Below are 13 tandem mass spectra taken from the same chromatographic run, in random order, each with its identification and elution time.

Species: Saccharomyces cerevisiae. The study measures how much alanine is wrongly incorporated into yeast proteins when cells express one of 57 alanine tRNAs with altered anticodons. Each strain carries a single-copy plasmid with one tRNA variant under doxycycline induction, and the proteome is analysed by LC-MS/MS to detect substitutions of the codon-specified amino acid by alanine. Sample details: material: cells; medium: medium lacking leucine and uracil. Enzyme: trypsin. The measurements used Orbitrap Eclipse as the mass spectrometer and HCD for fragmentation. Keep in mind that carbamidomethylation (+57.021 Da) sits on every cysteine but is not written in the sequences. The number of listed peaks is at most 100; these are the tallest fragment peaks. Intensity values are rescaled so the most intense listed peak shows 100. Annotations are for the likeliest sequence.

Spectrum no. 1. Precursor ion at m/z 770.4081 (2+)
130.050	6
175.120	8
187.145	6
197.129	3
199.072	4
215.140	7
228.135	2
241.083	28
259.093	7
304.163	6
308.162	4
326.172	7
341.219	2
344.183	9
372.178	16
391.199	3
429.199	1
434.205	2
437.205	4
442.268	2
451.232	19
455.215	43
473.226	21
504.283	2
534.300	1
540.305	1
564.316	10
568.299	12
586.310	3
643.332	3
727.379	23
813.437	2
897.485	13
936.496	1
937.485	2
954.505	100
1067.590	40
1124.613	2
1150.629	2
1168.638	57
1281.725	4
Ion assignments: 175.120 y1; 304.163 y2; 451.232 y3; 564.316 y4; 727.379 y5; 897.485 y6; 954.505 y7; 1067.590 y8; 534.300 y8²⁺; 1168.638 y9; 1281.725 y10; 130.050 b1; 259.093 b2; 372.178 b3; 473.226 b4; 586.310 b5; 643.332 b6; 813.437 b7; 434.205 y3-NH3; 936.496 y7-H2O; 937.485 y7-NH3; 1150.629 y9-H2O; 241.083 b2-H2O; 455.215 b4-H2O; 568.299 b5-H2O; 344.183 a3; 187.145 internal IT-CO; 197.129 internal IT-H2O; 215.140 internal IT; 228.135 internal GK[+42.0106]; 341.219 internal LGK[+42.0106]; 391.199 internal GK[+42.0106]Y; 442.268 internal TLGK[+42.0106]; 504.283 internal LGK[+42.0106]Y
Rank 1: [+42.0106]-SEITLGK[+42.0106]YLFER [secure]
tR = 93.8 min

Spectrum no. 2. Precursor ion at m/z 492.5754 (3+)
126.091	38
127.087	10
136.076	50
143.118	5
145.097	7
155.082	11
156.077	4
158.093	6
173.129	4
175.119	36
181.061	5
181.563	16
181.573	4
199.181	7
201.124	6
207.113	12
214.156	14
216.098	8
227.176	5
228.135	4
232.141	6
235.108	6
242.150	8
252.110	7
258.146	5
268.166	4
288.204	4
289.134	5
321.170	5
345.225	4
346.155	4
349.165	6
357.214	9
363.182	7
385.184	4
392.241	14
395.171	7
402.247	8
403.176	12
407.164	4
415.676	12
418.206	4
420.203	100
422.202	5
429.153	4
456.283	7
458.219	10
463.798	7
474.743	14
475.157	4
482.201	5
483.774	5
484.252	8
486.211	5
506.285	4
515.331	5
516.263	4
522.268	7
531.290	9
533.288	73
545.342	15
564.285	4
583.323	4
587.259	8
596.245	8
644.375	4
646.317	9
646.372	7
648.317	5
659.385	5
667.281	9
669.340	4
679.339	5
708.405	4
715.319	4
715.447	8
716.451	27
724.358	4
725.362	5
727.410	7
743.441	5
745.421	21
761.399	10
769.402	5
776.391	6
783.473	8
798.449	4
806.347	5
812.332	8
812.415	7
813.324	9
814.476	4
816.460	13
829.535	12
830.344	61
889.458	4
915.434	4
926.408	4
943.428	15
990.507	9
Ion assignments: 175.119 y1; 363.182 y3; 420.203 y4; 533.288 y5; 646.372 y6; 761.399 y7; 889.458 y8; 990.507 y9; 564.285 y10²⁺; 235.108 b2; 486.211 b4; 587.259 b5; 715.319 b6; 830.344 b7; 415.676 b7²⁺; 943.428 b8; 158.093 y1-NH3; 289.134 y2-NH3; 346.155 y3-NH3; 403.176 y4-NH3; 516.263 y5-NH3; 648.317 y12-NH3²⁺; 812.332 b7-H2O; 813.324 b7-NH3; 407.164 b7-NH3²⁺; 926.408 b8-NH3; 207.113 a2; 458.219 a4; 915.434 a8; 199.181 internal II-CO; 227.176 internal II; 228.135 internal IGG; 252.110 internal NH; 482.201 internal HTQD; 136.076 Y immonium
Rank 1: YANHTQDIIGGMR [secure]
tR = 33.3 min

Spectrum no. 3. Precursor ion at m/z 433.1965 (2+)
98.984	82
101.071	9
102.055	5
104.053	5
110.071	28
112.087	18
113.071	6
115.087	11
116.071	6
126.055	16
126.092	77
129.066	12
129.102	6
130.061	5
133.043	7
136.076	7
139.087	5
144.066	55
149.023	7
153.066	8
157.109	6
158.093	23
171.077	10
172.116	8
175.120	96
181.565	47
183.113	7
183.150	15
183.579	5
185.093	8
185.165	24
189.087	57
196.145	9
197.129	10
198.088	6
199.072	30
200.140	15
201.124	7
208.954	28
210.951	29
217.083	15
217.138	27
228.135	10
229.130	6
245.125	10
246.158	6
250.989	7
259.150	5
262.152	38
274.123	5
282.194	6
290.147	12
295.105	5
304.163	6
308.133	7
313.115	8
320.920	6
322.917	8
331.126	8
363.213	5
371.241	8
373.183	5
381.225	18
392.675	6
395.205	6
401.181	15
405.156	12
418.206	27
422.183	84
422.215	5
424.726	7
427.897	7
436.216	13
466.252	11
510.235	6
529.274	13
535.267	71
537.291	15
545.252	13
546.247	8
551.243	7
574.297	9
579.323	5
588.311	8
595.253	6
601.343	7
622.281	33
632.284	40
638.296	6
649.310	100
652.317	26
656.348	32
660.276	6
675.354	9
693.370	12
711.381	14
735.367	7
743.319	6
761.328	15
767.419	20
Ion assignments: 175.120 y1; 262.152 y2; 422.183 y3; 535.267 y4; 649.310 y5; 217.083 b2; 331.126 b3; 157.109 y1-H2O; 158.093 y1-NH3; 245.125 y2-NH3; 405.156 y3-NH3; 632.284 y5-NH3; 199.072 b2-H2O; 313.115 b3-H2O; 189.087 a2; 112.087 R-NH3 immonium; 133.043 C(cam) immonium
Rank 1: DTNLCSR [secure]
tR = 11.6 min

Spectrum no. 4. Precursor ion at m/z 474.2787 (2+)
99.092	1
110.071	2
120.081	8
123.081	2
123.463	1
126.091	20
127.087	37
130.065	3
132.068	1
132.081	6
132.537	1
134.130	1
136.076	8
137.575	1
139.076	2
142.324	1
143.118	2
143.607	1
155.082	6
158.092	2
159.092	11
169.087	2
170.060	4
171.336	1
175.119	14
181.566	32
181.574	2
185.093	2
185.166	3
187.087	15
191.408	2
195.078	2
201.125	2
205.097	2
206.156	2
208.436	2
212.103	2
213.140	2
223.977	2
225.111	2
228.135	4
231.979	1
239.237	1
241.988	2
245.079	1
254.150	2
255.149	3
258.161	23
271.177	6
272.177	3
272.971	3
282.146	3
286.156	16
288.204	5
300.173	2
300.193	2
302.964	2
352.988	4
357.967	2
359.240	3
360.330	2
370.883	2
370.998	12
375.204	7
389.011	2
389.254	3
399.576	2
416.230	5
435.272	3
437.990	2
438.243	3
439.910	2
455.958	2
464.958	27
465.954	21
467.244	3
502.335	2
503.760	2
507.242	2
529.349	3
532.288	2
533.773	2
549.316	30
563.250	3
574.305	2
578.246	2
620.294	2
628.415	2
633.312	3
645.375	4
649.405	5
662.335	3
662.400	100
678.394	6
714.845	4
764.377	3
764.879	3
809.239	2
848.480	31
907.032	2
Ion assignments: 175.119 y1; 288.204 y2; 435.272 y3; 549.316 y4; 662.400 y5; 848.480 y6; 286.156 b2; 158.092 y1-NH3; 271.177 y2-NH3; 532.288 y4-NH3; 645.375 y5-NH3; 416.230 y6-NH3²⁺; 258.161 a2; 228.135 internal LN; 272.177 internal WL-CO; 300.173 internal WL; 375.204 internal LNF; 120.081 F immonium; 159.092 W immonium
Rank 1: VWLNFLR [secure]
tR = 74.6 min

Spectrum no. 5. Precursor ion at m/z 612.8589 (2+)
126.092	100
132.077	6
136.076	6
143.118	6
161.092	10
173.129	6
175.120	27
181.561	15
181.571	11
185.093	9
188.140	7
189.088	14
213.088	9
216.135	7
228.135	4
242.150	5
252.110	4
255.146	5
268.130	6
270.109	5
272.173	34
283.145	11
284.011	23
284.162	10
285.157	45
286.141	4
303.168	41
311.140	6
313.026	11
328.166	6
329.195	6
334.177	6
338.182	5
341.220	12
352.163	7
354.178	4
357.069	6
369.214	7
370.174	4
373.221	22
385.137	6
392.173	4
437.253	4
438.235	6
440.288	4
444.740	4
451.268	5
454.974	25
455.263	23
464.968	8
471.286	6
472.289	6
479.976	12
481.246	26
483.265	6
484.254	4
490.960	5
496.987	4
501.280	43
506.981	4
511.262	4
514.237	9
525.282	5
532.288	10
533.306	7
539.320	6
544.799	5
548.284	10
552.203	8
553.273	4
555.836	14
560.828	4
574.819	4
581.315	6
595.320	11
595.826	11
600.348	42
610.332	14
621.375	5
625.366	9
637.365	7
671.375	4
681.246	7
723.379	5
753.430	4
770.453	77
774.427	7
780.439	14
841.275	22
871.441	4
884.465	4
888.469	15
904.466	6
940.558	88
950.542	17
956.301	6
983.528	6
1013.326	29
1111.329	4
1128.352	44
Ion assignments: 175.120 y1; 272.173 y2; 600.348 y5; 770.453 y6; 242.150 b2; 341.220 b3; 455.263 b4; 625.366 b5; 255.146 y2-NH3; 753.430 y6-NH3; 437.253 b4-H2O; 438.235 b4-NH3; 126.092 K(ac)-NH3 immonium; 143.118 K(ac) immonium
Rank 1: LQVNK[+42.0106]LQSPR [secure]
tR = 22.0 min

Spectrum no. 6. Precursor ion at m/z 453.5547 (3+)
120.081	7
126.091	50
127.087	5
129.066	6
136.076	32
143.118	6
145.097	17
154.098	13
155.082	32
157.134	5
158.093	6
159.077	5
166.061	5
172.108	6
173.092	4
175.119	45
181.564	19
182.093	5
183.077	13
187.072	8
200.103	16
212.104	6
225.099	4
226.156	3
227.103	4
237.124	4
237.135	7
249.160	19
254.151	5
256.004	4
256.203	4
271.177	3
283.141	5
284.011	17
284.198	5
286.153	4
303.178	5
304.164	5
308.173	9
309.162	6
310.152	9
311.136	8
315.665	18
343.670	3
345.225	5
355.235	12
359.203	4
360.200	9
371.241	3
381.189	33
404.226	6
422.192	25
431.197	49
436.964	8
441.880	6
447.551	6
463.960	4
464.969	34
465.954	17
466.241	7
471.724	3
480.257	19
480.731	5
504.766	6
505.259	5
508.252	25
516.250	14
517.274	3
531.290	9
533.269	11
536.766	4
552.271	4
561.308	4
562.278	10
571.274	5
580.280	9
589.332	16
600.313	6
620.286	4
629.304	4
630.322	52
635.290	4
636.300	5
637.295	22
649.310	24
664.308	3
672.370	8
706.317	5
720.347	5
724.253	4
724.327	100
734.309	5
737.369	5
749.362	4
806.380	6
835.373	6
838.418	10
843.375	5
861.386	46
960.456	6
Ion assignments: 175.119 y1; 304.164 y2; 508.252 y4; 637.295 y5; 724.327 y6; 861.386 y7; 431.197 y7²⁺; 960.456 y8; 480.731 y8²⁺; 516.250 y9²⁺; 580.280 y11²⁺; 200.103 b2; 158.093 y1-NH3; 286.153 y2-H2O; 706.317 y6-H2O; 843.375 y7-H2O; 422.192 y7-H2O²⁺; 471.724 y8-H2O²⁺; 571.274 y11-H2O²⁺; 182.093 b2-H2O; 183.077 b2-NH3; 310.152 b4-H2O; 311.136 b4-NH3; 381.189 b5-H2O; 480.257 b6-H2O; 309.162 b7-H2O²⁺; 172.108 a2; 447.551 prec-H2O³⁺; 129.066 internal AG; 159.077 internal EG-CO; 187.072 internal EG; 225.099 internal HS; 237.135 internal VH; 308.173 internal AVH; 120.081 F immonium
Rank 1: QAGAAVHSEGFER [secure]
tR = 16.4 min

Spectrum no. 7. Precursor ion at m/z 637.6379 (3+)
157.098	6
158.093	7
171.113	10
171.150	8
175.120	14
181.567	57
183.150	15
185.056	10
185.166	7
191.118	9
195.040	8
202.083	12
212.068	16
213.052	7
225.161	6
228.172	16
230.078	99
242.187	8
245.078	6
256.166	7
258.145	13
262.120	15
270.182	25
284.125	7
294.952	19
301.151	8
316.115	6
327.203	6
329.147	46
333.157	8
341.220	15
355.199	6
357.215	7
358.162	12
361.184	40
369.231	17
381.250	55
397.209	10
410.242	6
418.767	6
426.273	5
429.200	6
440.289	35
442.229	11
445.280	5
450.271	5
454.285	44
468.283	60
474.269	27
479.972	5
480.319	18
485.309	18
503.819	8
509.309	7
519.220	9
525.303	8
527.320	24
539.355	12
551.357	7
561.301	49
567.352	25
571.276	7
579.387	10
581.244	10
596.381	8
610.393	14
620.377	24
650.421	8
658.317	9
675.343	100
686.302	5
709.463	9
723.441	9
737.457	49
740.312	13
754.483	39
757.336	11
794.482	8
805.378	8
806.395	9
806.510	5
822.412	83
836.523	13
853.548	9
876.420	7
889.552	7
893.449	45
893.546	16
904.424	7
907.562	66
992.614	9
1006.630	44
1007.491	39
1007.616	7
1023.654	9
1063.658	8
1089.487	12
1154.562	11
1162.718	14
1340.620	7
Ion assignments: 175.120 y1; 361.184 y3; 474.269 y4; 561.301 y5; 675.343 y6; 822.412 y7; 893.449 y8; 1007.491 y9; 1154.562 y10; 1340.620 y12; 230.078 b2; 329.147 b3; 442.229 b4; 571.276 b5; 686.302 b6; 757.336 b7; 1089.487 b10; 158.093 y1-NH3; 658.317 y6-NH3; 805.378 y7-NH3; 876.420 y8-NH3; 212.068 b2-H2O; 213.052 b2-NH3; 740.312 b7-NH3; 202.083 a2; 301.151 a3; 258.145 internal SIG; 316.115 internal EDA; 327.203 internal NVL; 333.157 internal AFN; 358.162 internal LED; 429.200 internal LEDA
Rank 1: DNVLEDAFNAFNSIGER [secure]
tR = 100.1 min

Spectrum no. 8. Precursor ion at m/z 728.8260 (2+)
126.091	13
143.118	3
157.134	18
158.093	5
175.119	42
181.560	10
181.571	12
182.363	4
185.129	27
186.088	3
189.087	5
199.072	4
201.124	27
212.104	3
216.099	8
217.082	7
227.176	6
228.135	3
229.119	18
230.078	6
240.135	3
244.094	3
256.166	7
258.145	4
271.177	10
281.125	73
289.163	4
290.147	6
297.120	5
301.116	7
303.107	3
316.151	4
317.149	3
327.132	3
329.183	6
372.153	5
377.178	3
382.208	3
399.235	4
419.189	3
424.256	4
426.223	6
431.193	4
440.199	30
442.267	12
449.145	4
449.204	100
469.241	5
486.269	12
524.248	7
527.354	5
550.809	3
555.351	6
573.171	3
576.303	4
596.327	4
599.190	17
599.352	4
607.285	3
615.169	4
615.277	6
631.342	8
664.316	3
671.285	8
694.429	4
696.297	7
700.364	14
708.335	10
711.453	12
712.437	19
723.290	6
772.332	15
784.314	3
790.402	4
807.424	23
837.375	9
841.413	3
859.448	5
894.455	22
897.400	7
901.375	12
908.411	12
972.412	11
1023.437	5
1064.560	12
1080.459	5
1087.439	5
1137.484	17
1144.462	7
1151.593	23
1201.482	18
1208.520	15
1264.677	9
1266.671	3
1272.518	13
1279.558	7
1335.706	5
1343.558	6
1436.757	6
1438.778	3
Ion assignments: 175.119 y1; 290.147 y2; 377.178 y3; 524.248 y4; 671.285 y5; 772.332 y6; 901.375 y7; 972.412 y8; 1087.439 y9; 1144.462 y10; 1201.482 y11; 1272.518 y12; 1343.558 y13; 185.129 b2; 256.166 b3; 158.093 y1-NH3; 607.285 y5-CH4SO; 708.335 y6-CH4SO; 837.375 y7-CH4SO; 908.411 y8-CH4SO; 1023.437 y9-CH4SO; 1080.459 y10-CH4SO; 1137.484 y11-CH4SO; 1208.520 y12-CH4SO; 1279.558 y13-CH4SO; 157.134 a2; 186.088 internal AGG; 230.078 internal GGD; 244.094 internal GDA; 301.116 internal AGGD
Rank 1: IAAGGDAETM[+15.9949]FSDR [secure]
tR = 28.7 min

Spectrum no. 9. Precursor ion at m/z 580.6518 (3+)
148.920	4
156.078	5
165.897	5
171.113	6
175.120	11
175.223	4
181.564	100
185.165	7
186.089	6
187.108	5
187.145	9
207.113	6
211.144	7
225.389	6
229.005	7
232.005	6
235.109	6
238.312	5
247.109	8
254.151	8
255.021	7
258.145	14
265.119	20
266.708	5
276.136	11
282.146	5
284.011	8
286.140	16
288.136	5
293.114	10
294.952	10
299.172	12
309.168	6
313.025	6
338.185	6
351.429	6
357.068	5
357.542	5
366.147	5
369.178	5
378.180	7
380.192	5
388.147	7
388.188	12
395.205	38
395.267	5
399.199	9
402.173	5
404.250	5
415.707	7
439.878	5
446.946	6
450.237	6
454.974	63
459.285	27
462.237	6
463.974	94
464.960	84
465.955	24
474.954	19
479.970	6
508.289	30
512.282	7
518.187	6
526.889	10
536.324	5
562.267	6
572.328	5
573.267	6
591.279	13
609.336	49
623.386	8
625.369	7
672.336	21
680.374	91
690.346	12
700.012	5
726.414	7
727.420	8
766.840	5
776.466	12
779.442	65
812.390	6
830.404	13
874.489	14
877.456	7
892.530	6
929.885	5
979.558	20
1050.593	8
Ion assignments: 175.120 y1; 338.185 y2; 395.205 y3; 508.289 y4; 609.336 y5; 680.374 y6; 779.442 y7; 892.530 y8; 979.558 y9; 1050.593 y10; 293.114 b2; 591.279 b5; 690.346 b6; 378.180 y3-NH3; 388.188 b3-H2O; 573.267 b5-H2O; 672.336 b6-H2O; 830.404 b8-H2O; 265.119 a2; 258.145 internal VAS; 299.172 internal LGQ; 462.237 internal YLGQ
Rank 1: EYLGQVASIVATIGYR [secure]
tR = 86.9 min

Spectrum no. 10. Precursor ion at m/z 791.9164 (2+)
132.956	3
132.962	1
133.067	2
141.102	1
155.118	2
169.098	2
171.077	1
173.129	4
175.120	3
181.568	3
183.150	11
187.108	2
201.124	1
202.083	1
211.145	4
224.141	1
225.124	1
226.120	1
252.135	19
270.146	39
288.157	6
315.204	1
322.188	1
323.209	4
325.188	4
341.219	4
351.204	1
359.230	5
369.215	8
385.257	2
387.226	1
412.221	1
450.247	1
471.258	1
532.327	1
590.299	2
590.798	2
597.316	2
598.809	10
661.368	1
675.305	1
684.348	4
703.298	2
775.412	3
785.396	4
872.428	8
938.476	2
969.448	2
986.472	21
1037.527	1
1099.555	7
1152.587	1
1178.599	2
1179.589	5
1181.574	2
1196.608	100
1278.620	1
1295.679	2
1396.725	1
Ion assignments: 175.120 y1; 322.188 y2; 450.247 y3; 597.316 y4; 684.348 y5; 785.396 y6; 872.428 y7; 986.472 y8; 1099.555 y9; 1196.608 y10; 598.809 y10²⁺; 1295.679 y11; 1396.725 y12; 187.108 b2; 288.157 b3; 387.226 b4; 969.448 y8-NH3; 1178.599 y10-H2O; 1179.589 y10-NH3; 590.299 y10-NH3²⁺; 169.098 b2-H2O; 270.146 b3-H2O; 369.215 b4-H2O; 359.230 a4; 173.129 internal TV-CO; 183.150 internal PI-CO; 201.124 internal TV; 202.083 internal NS; 211.145 internal PI; 325.188 internal PIN; 412.221 internal PINS; 590.798 y10-NH3²⁺ isotope
Rank 1: VSTVPINSTSFQFR [secure]
tR = 59.6 min

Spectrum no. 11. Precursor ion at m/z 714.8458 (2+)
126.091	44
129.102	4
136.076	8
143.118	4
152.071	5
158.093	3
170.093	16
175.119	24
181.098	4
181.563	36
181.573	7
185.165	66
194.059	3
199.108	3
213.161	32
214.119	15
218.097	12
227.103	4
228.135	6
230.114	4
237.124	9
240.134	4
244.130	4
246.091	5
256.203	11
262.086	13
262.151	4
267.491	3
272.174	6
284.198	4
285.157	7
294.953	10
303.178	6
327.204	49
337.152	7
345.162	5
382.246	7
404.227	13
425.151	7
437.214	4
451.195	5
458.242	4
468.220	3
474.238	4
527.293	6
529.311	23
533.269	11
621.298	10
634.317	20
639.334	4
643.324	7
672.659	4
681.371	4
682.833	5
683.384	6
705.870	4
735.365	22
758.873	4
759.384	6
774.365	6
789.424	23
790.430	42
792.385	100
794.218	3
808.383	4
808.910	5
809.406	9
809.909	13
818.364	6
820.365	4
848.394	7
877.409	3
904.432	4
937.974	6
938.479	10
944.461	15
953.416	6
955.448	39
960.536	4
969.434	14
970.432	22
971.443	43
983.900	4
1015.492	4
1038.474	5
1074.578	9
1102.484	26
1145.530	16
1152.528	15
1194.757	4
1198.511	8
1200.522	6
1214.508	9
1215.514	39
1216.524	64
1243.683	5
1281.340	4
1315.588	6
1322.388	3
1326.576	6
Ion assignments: 175.119 y1; 303.178 y2; 404.227 y3; 533.269 y4; 634.317 y5; 735.365 y6; 792.385 y7; 955.448 y8; 1102.484 y9; 1216.524 y10; 1315.588 y11; 213.161 b2; 327.204 b3; 474.238 b4; 158.093 y1-NH3; 1152.528 y10-CH4SO; 1198.511 y10-H2O; 185.165 a2; 214.119 internal VN; 230.114 internal TQ; 262.086 internal NM[+15.9949]; 425.151 internal NM[+15.9949]Y; 136.076 Y immonium
Rank 1: IVNM[+15.9949]YGTTETQR [secure]
tR = 30.4 min

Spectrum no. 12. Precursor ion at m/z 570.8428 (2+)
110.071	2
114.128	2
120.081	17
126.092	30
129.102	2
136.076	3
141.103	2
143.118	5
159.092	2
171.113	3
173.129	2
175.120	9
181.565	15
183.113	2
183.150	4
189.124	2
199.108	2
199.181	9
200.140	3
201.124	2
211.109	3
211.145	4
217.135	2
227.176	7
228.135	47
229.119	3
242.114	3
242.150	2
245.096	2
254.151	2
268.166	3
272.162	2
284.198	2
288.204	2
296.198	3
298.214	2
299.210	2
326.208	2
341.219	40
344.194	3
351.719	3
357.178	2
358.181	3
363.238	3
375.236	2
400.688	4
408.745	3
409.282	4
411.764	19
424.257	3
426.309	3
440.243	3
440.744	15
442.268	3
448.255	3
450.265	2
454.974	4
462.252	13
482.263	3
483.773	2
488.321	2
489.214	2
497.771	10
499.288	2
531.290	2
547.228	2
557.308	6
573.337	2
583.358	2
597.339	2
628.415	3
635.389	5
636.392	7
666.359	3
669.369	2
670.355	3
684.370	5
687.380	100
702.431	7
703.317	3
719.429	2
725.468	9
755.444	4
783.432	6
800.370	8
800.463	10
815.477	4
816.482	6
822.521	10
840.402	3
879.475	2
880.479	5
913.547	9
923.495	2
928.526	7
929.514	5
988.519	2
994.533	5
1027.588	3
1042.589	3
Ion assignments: 175.120 y1; 687.380 y6; 344.194 y6²⁺; 800.463 y7; 913.547 y8; 1027.588 y9; 228.135 b2; 341.219 b3; 358.181 y3-H2O; 669.369 y6-H2O; 670.355 y6-NH3; 783.432 y7-NH3; 211.109 b2-NH3; 200.140 a2
Rank 1: INLIPTISNR [secure]
tR = 60.0 min

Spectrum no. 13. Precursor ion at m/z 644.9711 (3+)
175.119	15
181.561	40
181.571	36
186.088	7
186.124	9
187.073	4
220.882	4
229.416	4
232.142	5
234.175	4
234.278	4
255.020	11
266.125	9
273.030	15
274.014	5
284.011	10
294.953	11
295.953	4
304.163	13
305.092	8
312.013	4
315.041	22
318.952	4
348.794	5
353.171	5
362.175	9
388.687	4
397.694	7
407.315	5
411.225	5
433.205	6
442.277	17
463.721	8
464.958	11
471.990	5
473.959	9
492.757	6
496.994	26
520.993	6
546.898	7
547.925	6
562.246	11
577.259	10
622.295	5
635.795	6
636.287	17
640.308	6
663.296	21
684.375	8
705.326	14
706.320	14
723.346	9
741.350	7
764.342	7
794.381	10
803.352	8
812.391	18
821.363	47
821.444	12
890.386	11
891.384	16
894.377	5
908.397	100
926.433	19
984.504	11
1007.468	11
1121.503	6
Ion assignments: 175.119 y1; 304.163 y2; 433.205 y3; 562.246 y4; 663.296 y5; 764.342 y6; 821.363 y7; 908.397 y8; 1007.468 y9; 1121.503 y10; 266.125 b2; 640.308 b6; 741.350 b7; 812.391 b8; 926.433 b9; 463.721 b9²⁺; 803.352 y7-H2O; 890.386 y8-H2O; 622.295 b6-H2O; 723.346 b7-H2O; 362.175 b7-H2O²⁺; 794.381 b8-H2O; 397.694 b8-H2O²⁺; 186.088 internal AN
Rank 1: QHTATTTANVSGTTEEER [secure]
Probable second peptide in the scan: CGSYHNQPLGR (2+), giving 232.142 y2; 305.092 b3; 442.277 y4; 684.375 y6; 821.444 y7; 984.504 y8
tR = 12.8 min